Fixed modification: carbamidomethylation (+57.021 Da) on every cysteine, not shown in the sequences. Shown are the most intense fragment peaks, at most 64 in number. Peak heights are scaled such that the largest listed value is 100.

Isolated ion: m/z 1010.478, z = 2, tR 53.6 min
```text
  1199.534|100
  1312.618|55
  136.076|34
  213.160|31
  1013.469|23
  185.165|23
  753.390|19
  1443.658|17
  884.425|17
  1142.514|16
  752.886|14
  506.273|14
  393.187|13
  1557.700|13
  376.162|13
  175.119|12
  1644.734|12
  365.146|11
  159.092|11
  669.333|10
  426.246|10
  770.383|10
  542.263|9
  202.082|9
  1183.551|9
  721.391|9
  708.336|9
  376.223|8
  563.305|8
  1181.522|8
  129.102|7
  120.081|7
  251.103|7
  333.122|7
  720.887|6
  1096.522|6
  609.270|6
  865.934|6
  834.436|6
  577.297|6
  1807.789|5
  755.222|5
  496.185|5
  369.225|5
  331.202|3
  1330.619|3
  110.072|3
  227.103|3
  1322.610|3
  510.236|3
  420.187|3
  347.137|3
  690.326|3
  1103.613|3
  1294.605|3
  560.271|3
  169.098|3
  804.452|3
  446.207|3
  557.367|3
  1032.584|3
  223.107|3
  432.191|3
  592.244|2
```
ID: VLYSNMLGEENTYLW[Dioxidation]R
Certainty: 90%
Alternatives: none
Formula: C90H134N22O29S
Theoretical neutral mass: 2018.9408 Da
Share of listed intensity explained: 75%
Bonds covered: 14 of 15
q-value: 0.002
From protein: Solute carrier family 25 member 3 (SLC25A3, Q00325)
Location: 146-161
Organism: Homo sapiens
Observed mass: 2018.941 Da
Residues whose order the peaks leave open: V1-L2
Matched peaks: [(1199.534, "y9"), (1312.618, "y10"), (136.076, "Imm-Y"), (213.160, "b2"), (1013.469, "y7"), (185.165, "a2"), (1443.658, "y11"), (884.425, "y6"), (1142.514, "y8"), (506.273, "y3"), (393.187, "y2"), (1557.700, "y12"), (376.162, "y2-NH3"), (175.119, "y1"), (1644.734, "y13"), (365.146, "internal YSN"), (159.092, "Imm-W"), (669.333, "y4"), (770.383, "y5"), (202.082, "internal SN"), (708.336, "b6"), (376.223, "b3"), (1181.522, "y9-H2O"), (251.103, "internal YS"), (333.122, "internal SNM"), (577.297, "b5"), (1807.789, "y14"), (496.185, "internal YSNM"), (347.137, "internal YSN-H2O"), (690.326, "b6-H2O"), (1294.605, "y10-H2O"), (560.271, "b5-NH3"), (446.207, "internal SNML"), (223.107, "internal YS-CO")]

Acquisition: Digested with trypsin. Fragmentation by HCD.